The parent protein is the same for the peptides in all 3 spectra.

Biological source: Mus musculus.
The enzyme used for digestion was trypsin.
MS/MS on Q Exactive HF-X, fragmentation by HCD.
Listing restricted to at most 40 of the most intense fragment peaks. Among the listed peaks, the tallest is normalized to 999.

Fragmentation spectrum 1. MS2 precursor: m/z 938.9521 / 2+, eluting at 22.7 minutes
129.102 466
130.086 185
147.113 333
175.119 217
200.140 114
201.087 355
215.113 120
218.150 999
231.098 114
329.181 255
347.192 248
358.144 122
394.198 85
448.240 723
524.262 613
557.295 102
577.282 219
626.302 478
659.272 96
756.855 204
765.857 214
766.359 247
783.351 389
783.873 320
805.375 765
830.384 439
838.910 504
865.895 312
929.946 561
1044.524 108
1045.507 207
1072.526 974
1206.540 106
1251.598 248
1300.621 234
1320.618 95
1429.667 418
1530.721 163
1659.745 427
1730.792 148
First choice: AEVKERTEEPMETEAK (prob. 0.99)
Ion assignments: y1-H2O = 129.10, y1-NH3 = 130.09, y1 = 147.11, y2-H2O = 200.14, b2 = 201.09, y2 = 218.15, int TE = 231.10, y3-H2O = 329.18, y3 = 347.19, int EPM = 358.14, y4 = 448.24, b5 = 557.30, y5 = 577.28, int PMETEA = 659.27, b13-H2O++ = 756.86, b13++ = 765.86, b13++ isotope = 766.36, y7 = 805.38, b14++ = 830.38, y14++ = 838.91, b15++ = 865.90, prec-H2O++ = 929.95, a9 = 1044.52, b9 = 1072.53, b11 = 1300.62, y11 = 1320.62, b12 = 1429.67, b13 = 1530.72, b14 = 1659.75, b15 = 1730.79

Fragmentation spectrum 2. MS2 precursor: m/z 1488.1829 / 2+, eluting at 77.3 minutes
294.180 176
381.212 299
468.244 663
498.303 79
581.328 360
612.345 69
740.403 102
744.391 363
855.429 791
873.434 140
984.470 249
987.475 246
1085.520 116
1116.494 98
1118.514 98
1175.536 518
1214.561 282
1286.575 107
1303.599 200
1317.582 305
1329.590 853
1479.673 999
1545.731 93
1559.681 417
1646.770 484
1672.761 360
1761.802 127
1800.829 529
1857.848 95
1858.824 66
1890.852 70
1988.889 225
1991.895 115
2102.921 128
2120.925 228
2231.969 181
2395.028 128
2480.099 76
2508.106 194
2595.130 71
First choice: LLDRNQDETEDTELQGMNEYLSSFK (prob. 0.99)
Ion assignments: y2 = 294.18, y3 = 381.21, y4 = 468.24, b4 = 498.30, y5 = 581.33, b5 = 612.35, b6 = 740.40, y6 = 744.39, b7 = 855.43, y7 = 873.43, b8 = 984.47, y8 = 987.48, b9 = 1085.52, b19++ = 1116.49, y9 = 1118.51, y10 = 1175.54, b10 = 1214.56, y11-NH3 = 1286.58, y11 = 1303.60, y22++ = 1317.58, b11 = 1329.59, prec-NH3++ = 1479.67, y13 = 1545.73, b13 = 1559.68, y14 = 1646.77, b14 = 1672.76, y15 = 1761.80, b15 = 1800.83, b16 = 1857.85, y16 = 1890.85, b17 = 1988.89, y17 = 1991.90, b18 = 2102.92, y18 = 2120.93, b19 = 2231.97, b20 = 2395.03, b21 = 2508.11, b22 = 2595.13

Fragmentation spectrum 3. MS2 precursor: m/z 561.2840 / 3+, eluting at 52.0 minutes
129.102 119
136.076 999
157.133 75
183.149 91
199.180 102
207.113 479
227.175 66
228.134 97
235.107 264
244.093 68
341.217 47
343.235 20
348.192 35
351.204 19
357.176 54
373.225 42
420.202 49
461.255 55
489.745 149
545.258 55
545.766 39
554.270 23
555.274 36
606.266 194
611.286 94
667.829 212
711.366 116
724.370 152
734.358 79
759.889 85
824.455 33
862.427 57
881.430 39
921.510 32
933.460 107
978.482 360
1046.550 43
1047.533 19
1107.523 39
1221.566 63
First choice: YAILNEPFKGEMNR (prob. 0.99)
Ion assignments: imm. Y = 136.08, int IL-CO = 199.18, a2 = 207.11, int IL = 227.18, int LN = 228.13, b2 = 235.11, int NE = 244.09, int ILN = 341.22, b3 = 348.19, int LNE = 357.18, int PFK = 373.23, y3 = 420.20, y8++ = 489.75, y9-H2O++ = 545.26, y9++ = 554.27, prec-H2O+++ = 555.27, y5 = 606.27, y10++ = 611.29, y11++ = 667.83, y12++ = 724.37, y6 = 734.36, y13++ = 759.89, y7 = 881.43, y8 = 978.48, y9 = 1107.52, y10 = 1221.57

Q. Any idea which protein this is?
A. Chromodomain-helicase-DNA-binding protein 4 (Chd4, Q6PDQ2).